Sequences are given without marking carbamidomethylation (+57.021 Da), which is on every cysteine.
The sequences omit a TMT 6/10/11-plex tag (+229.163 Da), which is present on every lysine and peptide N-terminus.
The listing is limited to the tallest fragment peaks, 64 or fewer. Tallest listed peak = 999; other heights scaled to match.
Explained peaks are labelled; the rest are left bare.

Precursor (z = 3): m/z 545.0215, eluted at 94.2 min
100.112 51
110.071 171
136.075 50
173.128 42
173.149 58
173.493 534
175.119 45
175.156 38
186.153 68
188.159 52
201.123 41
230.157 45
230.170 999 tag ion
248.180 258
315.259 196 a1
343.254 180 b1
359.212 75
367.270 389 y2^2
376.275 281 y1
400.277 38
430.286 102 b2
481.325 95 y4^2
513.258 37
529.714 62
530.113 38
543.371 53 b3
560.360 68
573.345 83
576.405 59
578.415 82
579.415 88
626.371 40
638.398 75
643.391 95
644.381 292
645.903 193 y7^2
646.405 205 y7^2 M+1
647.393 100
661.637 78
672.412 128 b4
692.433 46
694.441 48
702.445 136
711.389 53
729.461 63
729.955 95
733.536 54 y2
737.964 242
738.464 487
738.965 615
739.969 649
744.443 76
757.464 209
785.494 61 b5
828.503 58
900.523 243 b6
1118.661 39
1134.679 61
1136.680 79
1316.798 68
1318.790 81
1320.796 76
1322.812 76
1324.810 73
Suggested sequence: ISLELDKK
How sure: very strong, 99%
Competing matches: -
Calculated mass: 1632.0430 Da
Error: -0.2 ppm
Matched intensity: 34%
Measured neutral mass: 1632.043 Da
Order not fixed by the main ion series: none
Looks chimeric with: EITALAPSTM(+15.99)K (3+, m/z 545.98): b3 573.345, b4 644.381, y4 711.389, b5 757.464, b6 828.503

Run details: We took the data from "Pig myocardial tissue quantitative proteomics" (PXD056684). Origin (species): Sus scrofa domesticus. The study asks how low cumulative doses of doxorubicin affect the myocardium of pigs with pre-existing left ventricular pressure overload from aortic banding. Sixteen pigs were split into control, doxorubicin, banding and banding plus doxorubicin groups, and the heart tissue was analysed by TMT10plex quantitative proteomics, with groups mixed within each multiplex run. Myocardial proteins were digested with trypsin on 30K filters and labelled with TMT10plex. Peptides were separated on a 50 cm C18 nano-column with a 300 min gradient and analysed on an Orbitrap Fusion by DDA with HCD fragmentation. Conditions of this sample: strain: Large White; material: myocardial tissue. The digesting enzyme was trypsin. Instrument and fragmentation method: Orbitrap Fusion, HCD.